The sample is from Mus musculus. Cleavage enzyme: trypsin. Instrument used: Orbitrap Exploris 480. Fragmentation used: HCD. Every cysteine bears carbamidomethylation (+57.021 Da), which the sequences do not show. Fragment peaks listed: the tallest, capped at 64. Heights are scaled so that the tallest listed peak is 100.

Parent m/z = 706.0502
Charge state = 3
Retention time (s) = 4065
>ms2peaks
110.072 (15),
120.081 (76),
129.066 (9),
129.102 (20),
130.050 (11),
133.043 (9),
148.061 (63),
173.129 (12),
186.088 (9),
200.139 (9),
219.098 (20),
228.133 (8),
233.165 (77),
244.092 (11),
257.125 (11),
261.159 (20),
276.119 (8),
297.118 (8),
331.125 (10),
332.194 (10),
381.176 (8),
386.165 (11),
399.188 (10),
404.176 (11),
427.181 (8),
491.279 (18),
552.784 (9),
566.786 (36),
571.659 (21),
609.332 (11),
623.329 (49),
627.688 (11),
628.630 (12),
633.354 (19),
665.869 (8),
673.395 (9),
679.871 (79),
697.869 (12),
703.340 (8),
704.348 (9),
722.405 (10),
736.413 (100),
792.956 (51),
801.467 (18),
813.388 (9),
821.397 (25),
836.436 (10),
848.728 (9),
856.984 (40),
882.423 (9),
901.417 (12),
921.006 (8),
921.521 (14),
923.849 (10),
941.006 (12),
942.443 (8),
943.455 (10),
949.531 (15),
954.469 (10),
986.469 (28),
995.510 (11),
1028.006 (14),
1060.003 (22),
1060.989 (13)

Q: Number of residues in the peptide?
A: Peptide length = 18 residues.

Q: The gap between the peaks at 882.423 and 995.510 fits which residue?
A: A difference of 113.087 is observed; it matches leucine or isoleucine (L/I), residue mass 113.084.

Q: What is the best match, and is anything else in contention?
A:
* HRPSFQEIHLLLLQQGAE (prob. 99%)

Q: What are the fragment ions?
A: 736.41: b12^2+; 679.87: b11^2+; 120.08: immonium F; 148.06: y1; 792.96: b13^2+; 623.33: b10^2+; 856.98: b14^2+; 566.79: b9^2+; 219.10: y2; 949.53: b16^2+; 110.07: immonium H; 941.01: b16-17^2+; 404.18: y4; 257.13: internal-QQ; 386.17: y4-18; 130.05: y1-18; 995.51: b8; 186.09: internal-QG; 129.07: internal-GA; 882.42: b7; 921.01: b15^2+; 276.12: y3

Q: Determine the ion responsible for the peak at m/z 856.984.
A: It is b14^2+ at m/z 856.984: the first 14 residues (HRPSFQEIHLLLLQ), charge 2+.

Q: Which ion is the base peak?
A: m/z 736.413 corresponds to b12^2+, i.e. the first 12 residues (HRPSFQEIHLLL), charge 2+.

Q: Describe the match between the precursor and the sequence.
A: By calculation the m/z is 706.0481, which means an error of +3.0 ppm.

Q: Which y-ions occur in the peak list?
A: y1, y2, y3 and y4.